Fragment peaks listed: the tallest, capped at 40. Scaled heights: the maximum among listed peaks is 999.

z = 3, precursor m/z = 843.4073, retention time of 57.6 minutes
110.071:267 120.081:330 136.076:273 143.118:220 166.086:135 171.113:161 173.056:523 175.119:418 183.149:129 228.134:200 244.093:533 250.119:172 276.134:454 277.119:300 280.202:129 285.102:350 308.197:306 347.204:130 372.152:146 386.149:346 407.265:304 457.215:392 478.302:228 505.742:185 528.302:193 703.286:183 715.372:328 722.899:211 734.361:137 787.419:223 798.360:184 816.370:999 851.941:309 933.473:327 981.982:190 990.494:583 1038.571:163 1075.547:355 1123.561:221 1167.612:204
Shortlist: {"DGAAGINYEEFLEALRPSM(ox)TATR": "60%", "another sequence or form": "40%"}
Neutral mass: 2527.200 Da
Identified fragments: 175.119 = y1 | 347.204 = y3 | 173.056 = b2 | 244.093 = b3 | 372.152 = b5 | 715.372 = y7-64 | 120.081 = imm F | 136.076 = imm Y

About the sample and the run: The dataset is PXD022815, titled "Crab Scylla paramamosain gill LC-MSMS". Material from Scylla paramamosain was analysed. The sample was digested using trypsin. Note that the data were acquired on Orbitrap Fusion Lumos with HCD fragmentation.